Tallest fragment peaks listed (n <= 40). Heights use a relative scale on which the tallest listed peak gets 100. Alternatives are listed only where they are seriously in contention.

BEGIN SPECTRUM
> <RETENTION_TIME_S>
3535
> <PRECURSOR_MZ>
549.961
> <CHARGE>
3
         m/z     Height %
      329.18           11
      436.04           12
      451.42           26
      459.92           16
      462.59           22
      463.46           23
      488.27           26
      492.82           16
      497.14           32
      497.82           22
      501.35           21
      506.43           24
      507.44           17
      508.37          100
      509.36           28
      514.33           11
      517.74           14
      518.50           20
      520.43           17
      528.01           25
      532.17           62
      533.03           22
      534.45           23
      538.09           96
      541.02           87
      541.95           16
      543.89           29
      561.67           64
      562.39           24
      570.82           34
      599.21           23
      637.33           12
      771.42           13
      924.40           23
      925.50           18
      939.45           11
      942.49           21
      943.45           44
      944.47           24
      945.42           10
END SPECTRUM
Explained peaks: y1 at 451.42; y2 at 508.37; y3 at 637.33; b2 at 534.45; b6 at 924.40; b8++ at 570.82; b9++ at 599.21; b8-H2O++ at 561.67; b7++ or a2 at 506.43; y2 isotope at 509.36
Candidates:
- [+304.2071]-TQTSDSSEGK[+304.2071] (0.99)
Formula: C55[13C]14H116N14[15N]4O27
Cleavages seen: 5 of 9
Source protein: Biorientation of chromosomes in cell division protein 1-like 1 (BOD1L1, Q8NFC6)
Protein's organism: Homo sapiens
Observed mass: 1646.861 Da
Residues the ladder does not order: T1-Q2, T3-S6

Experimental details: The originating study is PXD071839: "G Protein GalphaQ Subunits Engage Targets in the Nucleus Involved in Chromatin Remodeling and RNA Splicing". Origin (species): Homo sapiens. Recorded for this sample: strain: HEK293A; material: cells; extract: streptavidin pulldown of biotinylated proteins; multiplexed conditions: Galphaq(Q209L)-TurboID, Galphaq(wild type)-TurboID, TurboID-CaaX control. The digest was prepared with trypsin. Tandem mass spectra were obtained on Orbitrap Fusion by means of CID fragmentation. Expect fragment mass errors of up to 0.5 m/z.